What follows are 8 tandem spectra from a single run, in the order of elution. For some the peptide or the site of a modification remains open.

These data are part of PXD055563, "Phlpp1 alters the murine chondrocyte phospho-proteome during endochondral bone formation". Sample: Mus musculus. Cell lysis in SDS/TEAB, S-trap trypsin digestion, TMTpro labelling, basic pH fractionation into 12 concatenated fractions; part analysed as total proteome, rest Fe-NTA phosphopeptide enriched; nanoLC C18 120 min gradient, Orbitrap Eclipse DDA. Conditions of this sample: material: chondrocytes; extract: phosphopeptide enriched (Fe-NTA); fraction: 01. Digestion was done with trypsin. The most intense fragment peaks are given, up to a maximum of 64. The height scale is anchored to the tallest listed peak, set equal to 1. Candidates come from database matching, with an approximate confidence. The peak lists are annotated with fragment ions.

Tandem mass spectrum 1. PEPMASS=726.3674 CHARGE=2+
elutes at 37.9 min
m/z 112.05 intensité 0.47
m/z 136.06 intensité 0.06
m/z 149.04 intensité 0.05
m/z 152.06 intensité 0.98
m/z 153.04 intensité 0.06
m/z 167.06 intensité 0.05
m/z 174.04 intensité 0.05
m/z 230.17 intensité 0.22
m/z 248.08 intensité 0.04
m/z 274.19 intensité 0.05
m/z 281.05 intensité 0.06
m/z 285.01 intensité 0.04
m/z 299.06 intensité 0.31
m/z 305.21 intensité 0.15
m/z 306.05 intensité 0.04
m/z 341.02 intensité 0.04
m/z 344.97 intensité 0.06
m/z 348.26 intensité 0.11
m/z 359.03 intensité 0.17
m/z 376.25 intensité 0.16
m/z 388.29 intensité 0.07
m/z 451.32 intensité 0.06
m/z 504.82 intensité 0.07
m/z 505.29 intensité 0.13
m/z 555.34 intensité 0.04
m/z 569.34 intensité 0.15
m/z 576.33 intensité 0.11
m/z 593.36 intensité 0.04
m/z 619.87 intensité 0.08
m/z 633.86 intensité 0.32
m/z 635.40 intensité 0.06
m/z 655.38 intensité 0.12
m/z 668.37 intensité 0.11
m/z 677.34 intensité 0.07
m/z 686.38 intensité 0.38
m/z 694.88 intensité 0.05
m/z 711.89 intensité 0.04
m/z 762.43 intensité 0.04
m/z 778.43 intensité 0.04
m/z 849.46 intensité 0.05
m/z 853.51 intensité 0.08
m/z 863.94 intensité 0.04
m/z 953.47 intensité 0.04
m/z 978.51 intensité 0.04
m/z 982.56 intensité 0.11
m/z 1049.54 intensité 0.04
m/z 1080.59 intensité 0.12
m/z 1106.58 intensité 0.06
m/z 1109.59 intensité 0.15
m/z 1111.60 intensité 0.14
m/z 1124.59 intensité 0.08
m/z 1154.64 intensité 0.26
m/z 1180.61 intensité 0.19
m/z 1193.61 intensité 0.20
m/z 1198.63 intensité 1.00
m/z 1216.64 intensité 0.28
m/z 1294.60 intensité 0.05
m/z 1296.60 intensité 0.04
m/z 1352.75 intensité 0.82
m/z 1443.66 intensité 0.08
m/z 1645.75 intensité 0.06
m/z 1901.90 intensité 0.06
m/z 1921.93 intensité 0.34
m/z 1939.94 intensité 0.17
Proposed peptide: no confident match

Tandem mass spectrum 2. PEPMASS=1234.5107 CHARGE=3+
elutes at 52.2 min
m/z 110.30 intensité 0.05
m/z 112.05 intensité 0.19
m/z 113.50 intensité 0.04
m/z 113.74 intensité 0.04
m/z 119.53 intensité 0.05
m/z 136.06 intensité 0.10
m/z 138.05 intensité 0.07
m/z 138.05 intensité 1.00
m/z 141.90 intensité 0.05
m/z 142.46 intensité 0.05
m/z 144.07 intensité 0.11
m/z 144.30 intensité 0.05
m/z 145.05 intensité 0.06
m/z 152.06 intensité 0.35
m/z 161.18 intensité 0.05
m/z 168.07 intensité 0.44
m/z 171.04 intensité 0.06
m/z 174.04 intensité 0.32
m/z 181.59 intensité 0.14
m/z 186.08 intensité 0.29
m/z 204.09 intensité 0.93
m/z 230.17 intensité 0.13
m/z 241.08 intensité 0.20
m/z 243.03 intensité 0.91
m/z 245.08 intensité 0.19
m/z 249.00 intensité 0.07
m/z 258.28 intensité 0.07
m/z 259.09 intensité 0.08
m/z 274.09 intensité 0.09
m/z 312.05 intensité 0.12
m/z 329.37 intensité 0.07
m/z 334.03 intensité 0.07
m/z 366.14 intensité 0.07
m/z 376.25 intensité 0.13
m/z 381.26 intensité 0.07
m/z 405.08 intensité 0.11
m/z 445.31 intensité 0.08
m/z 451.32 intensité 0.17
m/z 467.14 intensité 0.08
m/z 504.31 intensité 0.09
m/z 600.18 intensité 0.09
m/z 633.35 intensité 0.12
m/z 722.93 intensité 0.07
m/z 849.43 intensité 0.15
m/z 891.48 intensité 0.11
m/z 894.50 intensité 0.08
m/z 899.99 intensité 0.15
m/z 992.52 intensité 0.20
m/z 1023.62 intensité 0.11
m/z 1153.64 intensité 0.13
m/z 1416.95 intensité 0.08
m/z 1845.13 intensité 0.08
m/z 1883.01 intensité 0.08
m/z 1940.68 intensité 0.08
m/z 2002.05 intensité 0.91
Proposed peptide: no peptide assigned

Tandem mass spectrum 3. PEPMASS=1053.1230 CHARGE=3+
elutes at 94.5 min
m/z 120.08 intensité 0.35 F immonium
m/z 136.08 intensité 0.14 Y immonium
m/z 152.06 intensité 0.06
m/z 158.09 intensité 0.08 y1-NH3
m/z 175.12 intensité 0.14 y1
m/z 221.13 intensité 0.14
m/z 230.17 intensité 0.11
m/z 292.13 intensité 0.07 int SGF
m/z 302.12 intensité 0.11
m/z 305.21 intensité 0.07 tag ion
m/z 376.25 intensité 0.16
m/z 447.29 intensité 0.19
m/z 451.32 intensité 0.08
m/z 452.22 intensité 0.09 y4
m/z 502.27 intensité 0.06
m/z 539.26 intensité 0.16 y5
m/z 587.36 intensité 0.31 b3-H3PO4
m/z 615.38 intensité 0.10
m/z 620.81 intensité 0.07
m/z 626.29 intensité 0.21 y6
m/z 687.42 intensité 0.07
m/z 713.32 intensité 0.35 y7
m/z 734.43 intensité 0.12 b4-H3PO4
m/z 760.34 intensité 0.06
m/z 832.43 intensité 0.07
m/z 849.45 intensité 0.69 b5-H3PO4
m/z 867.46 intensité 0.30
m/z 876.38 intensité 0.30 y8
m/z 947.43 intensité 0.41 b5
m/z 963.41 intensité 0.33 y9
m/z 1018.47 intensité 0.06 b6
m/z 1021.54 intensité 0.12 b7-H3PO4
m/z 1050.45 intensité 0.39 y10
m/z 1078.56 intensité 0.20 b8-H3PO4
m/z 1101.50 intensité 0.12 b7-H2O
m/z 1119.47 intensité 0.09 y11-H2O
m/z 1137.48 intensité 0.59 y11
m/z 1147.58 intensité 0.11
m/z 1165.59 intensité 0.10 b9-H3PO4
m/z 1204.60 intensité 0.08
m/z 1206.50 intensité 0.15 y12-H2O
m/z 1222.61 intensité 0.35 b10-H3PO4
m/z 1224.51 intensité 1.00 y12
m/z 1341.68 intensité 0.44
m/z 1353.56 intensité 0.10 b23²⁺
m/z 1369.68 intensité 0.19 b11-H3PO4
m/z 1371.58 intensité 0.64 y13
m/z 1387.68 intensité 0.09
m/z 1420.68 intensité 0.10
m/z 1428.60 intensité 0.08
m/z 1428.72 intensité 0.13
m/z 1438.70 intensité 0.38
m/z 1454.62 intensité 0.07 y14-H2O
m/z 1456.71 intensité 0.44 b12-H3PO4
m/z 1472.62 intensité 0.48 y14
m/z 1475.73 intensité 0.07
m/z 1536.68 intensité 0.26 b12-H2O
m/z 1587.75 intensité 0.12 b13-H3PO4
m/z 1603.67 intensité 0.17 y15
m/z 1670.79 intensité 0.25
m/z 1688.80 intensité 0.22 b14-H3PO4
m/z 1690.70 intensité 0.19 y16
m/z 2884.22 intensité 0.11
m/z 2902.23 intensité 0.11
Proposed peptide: [+304.2071]-RGS[+79.9663]FDATGSGFSMTFSSSSYSSSGYGR
Assignment confidence: 0.99
Protein match: Plectin (Plec, Q9QXS1)

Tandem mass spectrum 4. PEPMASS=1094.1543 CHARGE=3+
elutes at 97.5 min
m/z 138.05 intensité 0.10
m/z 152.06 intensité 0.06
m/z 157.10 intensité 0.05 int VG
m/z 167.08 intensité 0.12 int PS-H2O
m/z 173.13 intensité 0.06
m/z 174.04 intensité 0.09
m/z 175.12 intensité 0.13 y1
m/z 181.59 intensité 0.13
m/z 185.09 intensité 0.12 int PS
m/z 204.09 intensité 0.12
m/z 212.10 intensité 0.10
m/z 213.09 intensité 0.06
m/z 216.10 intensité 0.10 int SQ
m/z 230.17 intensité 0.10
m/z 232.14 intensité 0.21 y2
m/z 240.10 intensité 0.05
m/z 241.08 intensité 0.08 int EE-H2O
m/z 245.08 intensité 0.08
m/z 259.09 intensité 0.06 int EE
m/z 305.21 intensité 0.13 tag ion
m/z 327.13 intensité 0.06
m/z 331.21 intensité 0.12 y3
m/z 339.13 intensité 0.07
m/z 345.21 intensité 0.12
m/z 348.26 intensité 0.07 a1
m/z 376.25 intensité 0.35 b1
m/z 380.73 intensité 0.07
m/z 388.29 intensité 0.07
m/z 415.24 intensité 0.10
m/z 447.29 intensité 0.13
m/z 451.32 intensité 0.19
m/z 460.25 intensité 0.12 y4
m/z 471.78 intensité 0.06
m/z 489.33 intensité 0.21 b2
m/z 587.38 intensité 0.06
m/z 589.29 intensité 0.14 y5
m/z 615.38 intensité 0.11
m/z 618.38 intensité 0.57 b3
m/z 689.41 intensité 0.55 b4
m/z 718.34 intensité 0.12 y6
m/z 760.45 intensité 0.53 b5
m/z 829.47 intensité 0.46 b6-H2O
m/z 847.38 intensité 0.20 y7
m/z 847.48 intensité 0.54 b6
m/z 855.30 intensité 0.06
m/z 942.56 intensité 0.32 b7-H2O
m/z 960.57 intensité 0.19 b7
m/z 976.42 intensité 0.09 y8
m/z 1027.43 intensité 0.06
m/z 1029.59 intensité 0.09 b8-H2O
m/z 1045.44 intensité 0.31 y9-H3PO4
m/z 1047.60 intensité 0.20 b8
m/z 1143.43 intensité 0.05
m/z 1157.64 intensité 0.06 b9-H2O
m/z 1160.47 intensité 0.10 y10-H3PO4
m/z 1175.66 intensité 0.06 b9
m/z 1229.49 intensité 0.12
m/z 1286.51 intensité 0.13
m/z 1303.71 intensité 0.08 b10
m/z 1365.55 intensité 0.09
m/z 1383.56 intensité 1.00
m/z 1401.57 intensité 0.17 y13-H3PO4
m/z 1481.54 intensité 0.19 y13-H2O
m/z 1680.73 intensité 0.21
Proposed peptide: [+304.2071]-ALEAASLSQQT[+79.9663]PSLPGSDS[+79.9663]EEEEEVGR
Assignment confidence: 0.50
Other contenders: [+304.2071]-ALEAASLSQQTPS[+79.9663]LPGSDS[+79.9663]EEEEEVGR (confidence 0.35); [+304.2071]-ALEAASLSQQTPSLPGS[+79.9663]DS[+79.9663]EEEEEVGR (confidence 0.10)
The fragments leave the site open.
Protein match: Ribosomal RNA-processing protein 8 (Rrp8, Q9DB85)

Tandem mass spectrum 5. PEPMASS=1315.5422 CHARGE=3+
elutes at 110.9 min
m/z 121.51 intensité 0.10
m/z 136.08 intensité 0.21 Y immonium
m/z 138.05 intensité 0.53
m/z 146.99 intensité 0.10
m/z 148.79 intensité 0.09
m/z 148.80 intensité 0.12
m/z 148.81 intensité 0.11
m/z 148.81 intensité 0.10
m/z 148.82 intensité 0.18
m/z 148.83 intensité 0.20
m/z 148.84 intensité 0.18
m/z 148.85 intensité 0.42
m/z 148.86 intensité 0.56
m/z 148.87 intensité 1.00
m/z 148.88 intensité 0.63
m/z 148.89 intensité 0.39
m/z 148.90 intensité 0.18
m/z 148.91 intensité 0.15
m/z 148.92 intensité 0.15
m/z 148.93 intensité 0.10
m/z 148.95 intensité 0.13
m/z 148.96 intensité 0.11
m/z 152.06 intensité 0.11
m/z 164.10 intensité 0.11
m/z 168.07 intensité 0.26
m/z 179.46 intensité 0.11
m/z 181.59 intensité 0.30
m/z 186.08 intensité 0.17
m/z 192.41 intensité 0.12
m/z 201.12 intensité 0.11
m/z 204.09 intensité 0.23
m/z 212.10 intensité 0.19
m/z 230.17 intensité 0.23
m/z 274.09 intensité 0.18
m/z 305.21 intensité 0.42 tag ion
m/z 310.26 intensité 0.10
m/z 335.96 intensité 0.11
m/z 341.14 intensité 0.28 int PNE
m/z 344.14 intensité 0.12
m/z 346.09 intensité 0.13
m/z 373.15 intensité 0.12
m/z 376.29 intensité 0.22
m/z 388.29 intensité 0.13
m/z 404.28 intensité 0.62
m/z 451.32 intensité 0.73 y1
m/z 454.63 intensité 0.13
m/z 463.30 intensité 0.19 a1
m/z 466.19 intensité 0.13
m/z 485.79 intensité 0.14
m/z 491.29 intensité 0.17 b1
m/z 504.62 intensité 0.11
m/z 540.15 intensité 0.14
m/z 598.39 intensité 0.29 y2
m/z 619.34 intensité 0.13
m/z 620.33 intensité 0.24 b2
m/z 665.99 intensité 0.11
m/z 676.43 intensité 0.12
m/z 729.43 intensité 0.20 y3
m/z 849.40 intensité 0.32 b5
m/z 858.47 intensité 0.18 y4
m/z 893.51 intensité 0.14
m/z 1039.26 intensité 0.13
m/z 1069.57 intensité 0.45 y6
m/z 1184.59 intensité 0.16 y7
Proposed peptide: [+304.2071]-WEGGDS[+79.9663]NSDDYDLESDM[+15.9949]SNGWDPNEMFK[+304.2071]
Assignment confidence: 0.55
Other contenders: [+304.2071]-WEGGDSNS[+79.9663]DDYDLESDM[+15.9949]SNGWDPNEMFK[+304.2071] (confidence 0.20); [+304.2071]-WEGGDSNSDDY[+79.9663]DLESDM[+15.9949]SNGWDPNEMFK[+304.2071] (confidence 0.10); something unlisted (confidence 0.15)
The fragments leave the site open.

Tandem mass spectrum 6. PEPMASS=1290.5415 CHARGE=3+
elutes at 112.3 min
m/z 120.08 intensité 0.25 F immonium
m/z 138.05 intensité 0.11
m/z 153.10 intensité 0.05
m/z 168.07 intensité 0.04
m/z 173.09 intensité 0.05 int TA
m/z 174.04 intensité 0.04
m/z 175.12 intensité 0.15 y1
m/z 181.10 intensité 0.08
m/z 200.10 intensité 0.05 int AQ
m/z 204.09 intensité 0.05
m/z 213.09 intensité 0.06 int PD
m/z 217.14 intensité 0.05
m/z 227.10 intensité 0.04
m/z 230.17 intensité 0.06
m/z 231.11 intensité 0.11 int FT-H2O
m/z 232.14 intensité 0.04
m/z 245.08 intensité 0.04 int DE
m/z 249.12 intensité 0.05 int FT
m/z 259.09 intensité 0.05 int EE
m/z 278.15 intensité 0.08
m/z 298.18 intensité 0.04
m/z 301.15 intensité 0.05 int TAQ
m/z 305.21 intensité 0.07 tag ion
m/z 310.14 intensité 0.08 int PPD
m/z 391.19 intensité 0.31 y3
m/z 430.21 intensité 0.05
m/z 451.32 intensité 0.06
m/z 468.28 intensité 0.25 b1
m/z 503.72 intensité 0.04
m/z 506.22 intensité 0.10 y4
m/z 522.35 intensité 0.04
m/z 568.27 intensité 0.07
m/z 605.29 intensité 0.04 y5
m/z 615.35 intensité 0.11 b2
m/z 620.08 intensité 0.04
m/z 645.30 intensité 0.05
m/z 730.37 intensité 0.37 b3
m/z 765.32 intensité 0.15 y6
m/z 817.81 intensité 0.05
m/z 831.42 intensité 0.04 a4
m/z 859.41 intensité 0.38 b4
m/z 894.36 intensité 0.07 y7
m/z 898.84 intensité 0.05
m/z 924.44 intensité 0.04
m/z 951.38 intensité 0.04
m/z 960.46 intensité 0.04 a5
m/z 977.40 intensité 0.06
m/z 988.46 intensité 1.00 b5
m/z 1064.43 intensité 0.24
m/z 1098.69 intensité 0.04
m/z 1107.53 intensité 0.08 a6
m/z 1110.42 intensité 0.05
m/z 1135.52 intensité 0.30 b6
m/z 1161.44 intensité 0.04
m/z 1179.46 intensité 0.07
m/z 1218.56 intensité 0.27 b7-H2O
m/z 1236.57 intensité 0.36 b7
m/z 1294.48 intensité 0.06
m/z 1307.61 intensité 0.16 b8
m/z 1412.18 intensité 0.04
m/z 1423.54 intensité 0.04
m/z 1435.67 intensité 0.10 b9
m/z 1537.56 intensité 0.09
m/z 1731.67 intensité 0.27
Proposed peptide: [+304.2071]-YFDEEFTAQM[+15.9949]ITITPPDQDDS[+79.9663]MEC[+57.0215]VDSER
Assignment confidence: 0.40
Other contenders: [+304.2071]-YFDEEFTAQM[+15.9949]ITIT[+79.9663]PPDQDDSMEC[+57.0215]VDSER (confidence 0.30); [+304.2071]-YFDEEFTAQMIT[+79.9663]ITPPDQDDSM[+15.9949]EC[+57.0215]VDSER (confidence 0.20); [+304.2071]-YFDEEFTAQM[+15.9949]IT[+79.9663]ITPPDQDDSMEC[+57.0215]VDSER (confidence 0.05)
The fragments leave the site open.
Protein match: RAC-alpha serine/threonine-protein kinase (Akt1, P31750)

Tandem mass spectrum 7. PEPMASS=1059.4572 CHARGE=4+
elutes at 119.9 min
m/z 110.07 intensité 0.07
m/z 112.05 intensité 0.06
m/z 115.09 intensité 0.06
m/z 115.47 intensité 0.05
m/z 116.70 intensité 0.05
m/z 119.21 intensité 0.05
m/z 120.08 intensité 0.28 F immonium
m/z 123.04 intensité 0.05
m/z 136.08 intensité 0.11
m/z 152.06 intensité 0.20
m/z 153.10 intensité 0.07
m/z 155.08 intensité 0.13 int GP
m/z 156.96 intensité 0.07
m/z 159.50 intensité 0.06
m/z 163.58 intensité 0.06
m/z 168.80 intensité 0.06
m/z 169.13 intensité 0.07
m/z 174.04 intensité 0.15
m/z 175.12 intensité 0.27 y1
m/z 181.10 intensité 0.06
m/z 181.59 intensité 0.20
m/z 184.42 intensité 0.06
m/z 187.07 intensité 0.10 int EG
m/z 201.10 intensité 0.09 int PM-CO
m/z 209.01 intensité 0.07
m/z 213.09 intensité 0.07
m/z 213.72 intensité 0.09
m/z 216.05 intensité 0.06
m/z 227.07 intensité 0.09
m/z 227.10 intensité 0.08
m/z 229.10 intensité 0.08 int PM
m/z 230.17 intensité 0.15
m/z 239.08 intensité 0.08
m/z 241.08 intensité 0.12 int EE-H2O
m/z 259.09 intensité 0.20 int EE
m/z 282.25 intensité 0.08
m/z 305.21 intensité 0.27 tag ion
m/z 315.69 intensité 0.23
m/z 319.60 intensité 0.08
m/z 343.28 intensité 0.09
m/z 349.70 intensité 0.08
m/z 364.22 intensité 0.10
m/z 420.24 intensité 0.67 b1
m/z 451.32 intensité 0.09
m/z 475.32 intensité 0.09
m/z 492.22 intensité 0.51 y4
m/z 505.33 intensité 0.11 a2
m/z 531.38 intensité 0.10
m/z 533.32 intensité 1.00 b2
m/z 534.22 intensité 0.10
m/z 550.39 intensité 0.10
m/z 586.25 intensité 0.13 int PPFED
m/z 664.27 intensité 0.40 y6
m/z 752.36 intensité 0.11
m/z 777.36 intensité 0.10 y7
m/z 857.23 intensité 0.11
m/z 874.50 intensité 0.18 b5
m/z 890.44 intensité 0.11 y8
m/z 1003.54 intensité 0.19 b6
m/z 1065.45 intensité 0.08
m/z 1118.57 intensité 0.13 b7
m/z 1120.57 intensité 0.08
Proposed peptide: [+304.2071]-DLPPFEDES[+79.9663]EGLLGTEGPMEEEEDGEELIGDGMER
Assignment confidence: 0.75
Other contenders: [+304.2071]-DLPPFEDESEGLLGT[+79.9663]EGPMEEEEDGEELIGDGMER (confidence 0.10)
The fragments leave the site open.
Protein match: DNA replication licensing factor MCM2 (Mcm2, P97310)

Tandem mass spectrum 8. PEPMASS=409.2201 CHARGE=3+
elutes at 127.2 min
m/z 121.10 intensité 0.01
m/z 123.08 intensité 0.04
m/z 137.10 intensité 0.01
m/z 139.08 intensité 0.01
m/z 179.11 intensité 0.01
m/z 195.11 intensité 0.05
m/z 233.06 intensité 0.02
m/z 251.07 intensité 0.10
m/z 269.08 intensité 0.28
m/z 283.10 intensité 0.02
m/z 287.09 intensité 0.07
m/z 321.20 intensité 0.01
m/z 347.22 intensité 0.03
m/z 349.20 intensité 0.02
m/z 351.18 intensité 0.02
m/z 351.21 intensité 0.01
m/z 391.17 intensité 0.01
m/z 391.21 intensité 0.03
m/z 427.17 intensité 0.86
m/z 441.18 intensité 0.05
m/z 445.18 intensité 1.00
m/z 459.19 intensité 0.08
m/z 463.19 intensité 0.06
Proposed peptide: not identified